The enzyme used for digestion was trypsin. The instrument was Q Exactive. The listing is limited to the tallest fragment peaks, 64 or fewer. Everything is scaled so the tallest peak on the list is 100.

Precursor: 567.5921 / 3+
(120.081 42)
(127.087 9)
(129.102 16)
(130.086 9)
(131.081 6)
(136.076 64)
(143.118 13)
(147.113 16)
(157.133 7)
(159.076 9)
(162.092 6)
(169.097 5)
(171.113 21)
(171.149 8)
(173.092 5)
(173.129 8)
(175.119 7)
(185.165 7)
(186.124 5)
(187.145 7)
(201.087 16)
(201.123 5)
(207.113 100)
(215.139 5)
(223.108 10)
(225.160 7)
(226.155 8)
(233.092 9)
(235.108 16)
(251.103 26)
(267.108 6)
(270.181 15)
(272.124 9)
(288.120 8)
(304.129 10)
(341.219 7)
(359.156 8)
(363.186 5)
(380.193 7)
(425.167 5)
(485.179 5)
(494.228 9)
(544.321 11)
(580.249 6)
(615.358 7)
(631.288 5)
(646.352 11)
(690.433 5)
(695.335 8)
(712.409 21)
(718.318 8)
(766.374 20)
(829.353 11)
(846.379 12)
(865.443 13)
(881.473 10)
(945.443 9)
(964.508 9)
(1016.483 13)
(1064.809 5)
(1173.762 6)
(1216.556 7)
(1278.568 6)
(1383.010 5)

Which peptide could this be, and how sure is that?
SFYSAEAVQSHMTDK
P(correct): 0.99

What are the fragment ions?
y1 at 147.113, y3 at 363.186, y4 at 494.228, y5 at 631.288, y6 at 718.318, y7 at 846.379, y8 at 945.443, y9 at 1016.483, y11 at 1216.556, b2 at 235.108, y1-H2O at 129.102, y1-NH3 at 130.086, y3-H2O^2 at 173.092, y7-NH3 at 829.353, a2 at 207.113, internal SA-CO at 131.081, internal AV-CO at 143.118, internal SA at 159.076, internal AV at 171.113, internal AE at 201.087, internal YS-CO at 223.108, internal YS-H2O at 233.092, internal YS at 251.103, internal AEA at 272.124, internal SAE at 288.120, internal SAEA at 359.156, internal HMTD at 485.179, imm F at 120.081, imm Y at 136.076

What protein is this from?
Cytoplasmic 60S subunit biogenesis factor ZNF622 (A0A8C4ILH3), residues 310 to 324.

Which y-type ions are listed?
y1, y3, y4, y5, y6, y7, y8, y9 and y11.

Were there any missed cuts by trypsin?
Missed sites: 0.